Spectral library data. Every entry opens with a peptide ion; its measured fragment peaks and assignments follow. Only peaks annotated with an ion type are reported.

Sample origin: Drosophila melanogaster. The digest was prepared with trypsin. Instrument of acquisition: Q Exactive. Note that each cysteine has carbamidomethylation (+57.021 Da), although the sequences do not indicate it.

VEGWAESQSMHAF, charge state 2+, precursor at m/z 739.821
110.0713   186 Imm-H | 120.0810   89 Imm-F | 159.0915   406 Imm-W | 201.0868   59 AE internal | 201.1234   623 a2 | 209.1030   113 HA internal | 216.1124   208 GW-CO internal | 229.1180   572 b2 | 244.1084   318 GW internal | 286.1395   314 b3
315.1431   59 GWA internal | 374.1819   347 y3 | 592.2518   185 y5 | 807.3445   460 y7 | 936.3943   258 y8 | 1007.4257   999 y9 | 1193.5012   67 y10 | 1250.5298   418 y11
Confidence: 99%